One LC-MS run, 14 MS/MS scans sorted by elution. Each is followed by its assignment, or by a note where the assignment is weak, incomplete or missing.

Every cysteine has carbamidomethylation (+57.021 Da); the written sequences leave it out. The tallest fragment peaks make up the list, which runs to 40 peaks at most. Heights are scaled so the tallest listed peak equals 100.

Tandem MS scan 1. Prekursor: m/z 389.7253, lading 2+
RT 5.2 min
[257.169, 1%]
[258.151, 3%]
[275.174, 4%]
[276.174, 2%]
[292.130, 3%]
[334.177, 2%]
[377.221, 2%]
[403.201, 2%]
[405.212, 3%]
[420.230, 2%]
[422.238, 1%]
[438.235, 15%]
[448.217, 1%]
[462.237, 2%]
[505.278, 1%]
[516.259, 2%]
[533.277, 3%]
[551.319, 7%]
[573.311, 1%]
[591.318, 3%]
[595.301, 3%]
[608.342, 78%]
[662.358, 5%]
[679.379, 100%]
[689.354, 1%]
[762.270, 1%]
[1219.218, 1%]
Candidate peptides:
1. VAGLYQK (high)
Identified fragments:
m/z 275.174: y2
m/z 438.235: y3
m/z 551.319: y4
m/z 608.342: y5
m/z 679.379: y6
m/z 591.318: y5-NH3
m/z 662.358: y6-NH3
m/z 292.130: int. YQ
m/z 334.177: int. GLY
m/z 405.212: int. LYQ
m/z 462.237: int. GLYQ

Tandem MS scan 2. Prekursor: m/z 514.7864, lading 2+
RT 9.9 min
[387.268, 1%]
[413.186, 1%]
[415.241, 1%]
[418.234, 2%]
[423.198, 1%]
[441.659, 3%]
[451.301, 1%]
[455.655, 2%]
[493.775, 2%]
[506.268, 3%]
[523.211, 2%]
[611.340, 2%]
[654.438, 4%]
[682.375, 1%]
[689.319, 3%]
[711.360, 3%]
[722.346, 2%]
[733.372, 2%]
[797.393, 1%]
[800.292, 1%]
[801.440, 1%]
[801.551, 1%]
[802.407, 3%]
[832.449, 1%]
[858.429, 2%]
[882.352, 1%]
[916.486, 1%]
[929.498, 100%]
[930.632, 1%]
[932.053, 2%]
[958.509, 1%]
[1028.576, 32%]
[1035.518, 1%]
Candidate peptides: no confident match

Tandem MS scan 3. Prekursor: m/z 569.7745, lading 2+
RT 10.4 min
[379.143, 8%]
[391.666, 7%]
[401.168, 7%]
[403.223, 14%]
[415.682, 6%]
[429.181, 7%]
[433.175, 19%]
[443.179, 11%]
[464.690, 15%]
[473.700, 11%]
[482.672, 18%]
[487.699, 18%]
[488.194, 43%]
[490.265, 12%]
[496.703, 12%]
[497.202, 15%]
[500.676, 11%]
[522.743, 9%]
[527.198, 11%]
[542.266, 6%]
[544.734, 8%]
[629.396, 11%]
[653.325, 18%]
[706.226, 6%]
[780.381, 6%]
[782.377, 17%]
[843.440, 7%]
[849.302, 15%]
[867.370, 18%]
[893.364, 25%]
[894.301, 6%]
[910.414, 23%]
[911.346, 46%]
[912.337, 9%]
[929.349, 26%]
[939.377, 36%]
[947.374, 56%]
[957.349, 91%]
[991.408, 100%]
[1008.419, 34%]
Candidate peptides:
1. EVQEYSVER (fairly high)
Identified fragments:
m/z 403.223: y3
m/z 490.265: y4
m/z 653.325: y5
m/z 782.377: y6
m/z 910.414: y7

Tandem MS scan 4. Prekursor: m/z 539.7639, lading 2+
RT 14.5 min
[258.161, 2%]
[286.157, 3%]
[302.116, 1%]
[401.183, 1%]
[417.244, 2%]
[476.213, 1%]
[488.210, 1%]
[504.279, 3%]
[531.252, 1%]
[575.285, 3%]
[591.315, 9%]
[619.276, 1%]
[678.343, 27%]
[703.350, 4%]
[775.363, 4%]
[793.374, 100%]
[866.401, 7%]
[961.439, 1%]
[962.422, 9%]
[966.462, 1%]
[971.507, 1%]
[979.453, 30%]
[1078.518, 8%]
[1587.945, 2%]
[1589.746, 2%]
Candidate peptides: no peptide assigned

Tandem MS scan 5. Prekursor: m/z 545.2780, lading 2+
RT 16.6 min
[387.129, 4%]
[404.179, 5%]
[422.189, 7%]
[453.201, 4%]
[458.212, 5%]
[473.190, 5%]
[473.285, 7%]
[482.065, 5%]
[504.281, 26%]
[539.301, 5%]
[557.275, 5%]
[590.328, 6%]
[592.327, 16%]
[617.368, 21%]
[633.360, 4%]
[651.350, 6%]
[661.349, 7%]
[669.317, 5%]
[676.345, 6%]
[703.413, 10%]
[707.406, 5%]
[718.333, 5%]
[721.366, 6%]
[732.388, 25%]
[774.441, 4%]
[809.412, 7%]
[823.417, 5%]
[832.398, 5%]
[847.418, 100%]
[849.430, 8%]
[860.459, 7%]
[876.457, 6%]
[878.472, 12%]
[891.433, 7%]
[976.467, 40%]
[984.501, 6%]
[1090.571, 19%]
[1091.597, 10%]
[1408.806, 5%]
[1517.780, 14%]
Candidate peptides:
1. LEDDIVTER (fairly high)
Identified fragments:
m/z 504.281: y4
m/z 617.368: y5
m/z 732.388: y6
m/z 847.418: y7
m/z 976.467: y8
m/z 473.190: b4

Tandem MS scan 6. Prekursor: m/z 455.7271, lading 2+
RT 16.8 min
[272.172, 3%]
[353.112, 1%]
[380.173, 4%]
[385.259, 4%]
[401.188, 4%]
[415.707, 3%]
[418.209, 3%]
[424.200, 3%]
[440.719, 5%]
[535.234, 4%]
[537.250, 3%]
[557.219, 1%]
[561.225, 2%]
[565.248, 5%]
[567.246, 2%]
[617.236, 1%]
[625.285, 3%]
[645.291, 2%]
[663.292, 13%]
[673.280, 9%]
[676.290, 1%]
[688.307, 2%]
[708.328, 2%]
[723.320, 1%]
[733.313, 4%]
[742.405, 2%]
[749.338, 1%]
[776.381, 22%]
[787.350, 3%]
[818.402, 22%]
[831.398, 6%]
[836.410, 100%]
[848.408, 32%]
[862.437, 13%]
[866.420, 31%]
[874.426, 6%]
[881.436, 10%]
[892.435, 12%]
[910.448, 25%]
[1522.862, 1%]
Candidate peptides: unidentified

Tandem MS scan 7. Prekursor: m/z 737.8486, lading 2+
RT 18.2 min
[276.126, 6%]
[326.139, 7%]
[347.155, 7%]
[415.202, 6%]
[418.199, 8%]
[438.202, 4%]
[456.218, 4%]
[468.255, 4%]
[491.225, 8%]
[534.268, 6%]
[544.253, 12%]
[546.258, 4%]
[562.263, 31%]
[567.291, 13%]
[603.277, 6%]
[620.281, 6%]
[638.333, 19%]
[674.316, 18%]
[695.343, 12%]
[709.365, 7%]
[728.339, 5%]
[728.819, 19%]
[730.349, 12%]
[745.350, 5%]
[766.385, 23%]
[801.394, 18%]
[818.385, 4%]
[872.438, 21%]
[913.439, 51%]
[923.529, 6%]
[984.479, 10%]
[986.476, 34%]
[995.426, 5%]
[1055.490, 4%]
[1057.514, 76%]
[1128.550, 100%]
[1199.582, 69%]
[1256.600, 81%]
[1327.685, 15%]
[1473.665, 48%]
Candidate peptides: no confident match

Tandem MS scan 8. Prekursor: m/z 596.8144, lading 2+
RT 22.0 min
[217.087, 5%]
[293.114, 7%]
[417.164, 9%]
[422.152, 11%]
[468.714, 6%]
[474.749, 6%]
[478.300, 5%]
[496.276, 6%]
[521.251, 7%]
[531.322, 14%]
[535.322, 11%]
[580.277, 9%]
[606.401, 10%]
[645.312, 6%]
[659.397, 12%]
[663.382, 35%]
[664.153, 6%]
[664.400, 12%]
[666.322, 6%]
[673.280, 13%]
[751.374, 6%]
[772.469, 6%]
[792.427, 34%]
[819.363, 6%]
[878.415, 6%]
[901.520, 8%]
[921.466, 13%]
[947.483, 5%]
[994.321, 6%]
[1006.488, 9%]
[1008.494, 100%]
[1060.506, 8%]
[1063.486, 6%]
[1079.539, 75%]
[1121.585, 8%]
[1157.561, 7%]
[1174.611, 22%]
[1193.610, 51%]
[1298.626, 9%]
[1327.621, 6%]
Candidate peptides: not identified

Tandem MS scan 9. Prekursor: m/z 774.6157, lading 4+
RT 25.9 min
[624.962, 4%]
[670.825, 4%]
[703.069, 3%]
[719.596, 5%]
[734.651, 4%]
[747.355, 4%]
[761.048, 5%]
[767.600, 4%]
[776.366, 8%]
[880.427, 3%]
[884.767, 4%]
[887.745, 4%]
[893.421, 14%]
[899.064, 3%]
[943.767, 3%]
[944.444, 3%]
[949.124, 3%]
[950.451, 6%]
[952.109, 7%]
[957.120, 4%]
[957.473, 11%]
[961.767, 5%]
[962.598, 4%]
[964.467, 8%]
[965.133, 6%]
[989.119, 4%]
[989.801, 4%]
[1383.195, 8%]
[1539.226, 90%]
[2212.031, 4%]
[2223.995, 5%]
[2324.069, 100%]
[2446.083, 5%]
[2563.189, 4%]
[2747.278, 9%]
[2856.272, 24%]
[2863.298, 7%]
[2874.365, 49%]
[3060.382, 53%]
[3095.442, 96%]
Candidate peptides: not identified

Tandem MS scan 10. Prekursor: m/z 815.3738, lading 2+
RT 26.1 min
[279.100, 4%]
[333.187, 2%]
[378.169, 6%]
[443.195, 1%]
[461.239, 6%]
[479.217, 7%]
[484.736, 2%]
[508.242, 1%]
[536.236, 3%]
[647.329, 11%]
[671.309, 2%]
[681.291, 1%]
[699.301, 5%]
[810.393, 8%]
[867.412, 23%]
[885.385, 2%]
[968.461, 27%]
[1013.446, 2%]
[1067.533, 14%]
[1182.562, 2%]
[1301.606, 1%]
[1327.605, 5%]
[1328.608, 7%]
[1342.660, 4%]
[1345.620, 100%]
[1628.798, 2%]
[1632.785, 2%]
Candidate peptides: unassigned

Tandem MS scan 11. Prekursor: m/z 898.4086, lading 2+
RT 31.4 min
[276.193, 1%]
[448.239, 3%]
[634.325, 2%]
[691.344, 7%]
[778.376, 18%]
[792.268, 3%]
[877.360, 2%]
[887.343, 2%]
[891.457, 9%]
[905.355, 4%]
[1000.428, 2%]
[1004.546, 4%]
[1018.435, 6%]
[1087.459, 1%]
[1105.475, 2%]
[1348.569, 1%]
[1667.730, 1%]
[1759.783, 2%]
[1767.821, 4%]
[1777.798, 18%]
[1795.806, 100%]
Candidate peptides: none found

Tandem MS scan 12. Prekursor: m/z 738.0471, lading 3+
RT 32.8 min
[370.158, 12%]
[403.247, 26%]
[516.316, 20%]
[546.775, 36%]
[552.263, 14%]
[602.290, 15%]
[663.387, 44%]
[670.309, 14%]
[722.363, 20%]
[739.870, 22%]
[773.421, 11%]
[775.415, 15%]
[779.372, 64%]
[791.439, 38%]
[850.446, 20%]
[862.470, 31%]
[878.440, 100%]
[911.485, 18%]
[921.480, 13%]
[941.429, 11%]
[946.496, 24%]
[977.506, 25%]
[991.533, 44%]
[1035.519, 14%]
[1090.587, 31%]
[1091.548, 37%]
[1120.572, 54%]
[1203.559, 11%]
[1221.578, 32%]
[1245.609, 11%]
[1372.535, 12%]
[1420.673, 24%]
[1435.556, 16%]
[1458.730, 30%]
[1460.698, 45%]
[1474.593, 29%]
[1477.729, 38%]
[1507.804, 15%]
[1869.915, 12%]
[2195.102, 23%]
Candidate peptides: not identified
Some peaks fit a peptide that may have been co-isolated: LGEHNIDVLEGNEQFINAAK, charge 3, m/z 737.71; its peaks: y5 516.316, y6 663.387, b7 779.372, y7 791.439, b8 878.440, y10 1091.548, b13 1420.673

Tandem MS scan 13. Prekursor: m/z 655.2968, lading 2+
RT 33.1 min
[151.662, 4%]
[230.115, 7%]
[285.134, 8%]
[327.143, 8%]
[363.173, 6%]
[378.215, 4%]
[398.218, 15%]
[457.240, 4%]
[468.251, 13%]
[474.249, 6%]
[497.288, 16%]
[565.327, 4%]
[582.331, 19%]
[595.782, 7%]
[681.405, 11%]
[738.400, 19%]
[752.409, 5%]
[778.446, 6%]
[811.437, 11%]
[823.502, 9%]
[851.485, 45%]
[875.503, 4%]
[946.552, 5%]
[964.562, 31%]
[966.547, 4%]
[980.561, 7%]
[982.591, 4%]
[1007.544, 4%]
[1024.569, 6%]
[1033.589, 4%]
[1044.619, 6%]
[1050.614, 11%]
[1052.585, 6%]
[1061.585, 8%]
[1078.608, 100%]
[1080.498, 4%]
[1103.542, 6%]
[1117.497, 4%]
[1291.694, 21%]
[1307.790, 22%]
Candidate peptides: no peptide assigned

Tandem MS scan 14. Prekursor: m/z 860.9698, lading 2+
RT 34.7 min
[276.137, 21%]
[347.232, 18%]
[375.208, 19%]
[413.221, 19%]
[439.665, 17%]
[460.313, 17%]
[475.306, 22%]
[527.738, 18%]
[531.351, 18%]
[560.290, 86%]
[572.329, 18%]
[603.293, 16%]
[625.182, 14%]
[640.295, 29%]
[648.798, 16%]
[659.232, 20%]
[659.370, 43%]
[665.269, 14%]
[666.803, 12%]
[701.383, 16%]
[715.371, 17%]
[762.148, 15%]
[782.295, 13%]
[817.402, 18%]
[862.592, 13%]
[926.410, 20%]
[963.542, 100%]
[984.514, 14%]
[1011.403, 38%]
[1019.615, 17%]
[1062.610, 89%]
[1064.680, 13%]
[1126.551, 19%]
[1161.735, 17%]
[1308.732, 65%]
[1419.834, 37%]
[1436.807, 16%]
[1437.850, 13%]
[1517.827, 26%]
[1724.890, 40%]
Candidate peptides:
1. ANVQFVVTTETALLSK (fairly high)
Identified fragments:
m/z 347.232: y3
m/z 460.313: y4
m/z 531.351: y5
m/z 963.542: y9
m/z 1062.610: y10
m/z 1308.732: y12
m/z 1436.807: y13
m/z 413.221: b4
m/z 560.290: b5
m/z 572.329: y11-H2O²⁺
m/z 276.137: int. QF

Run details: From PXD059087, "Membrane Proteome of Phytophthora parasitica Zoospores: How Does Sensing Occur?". Species sampled: Phytophthora nicotianae. Cleaved with trypsin. The spectra were recorded on timsTOF Pro.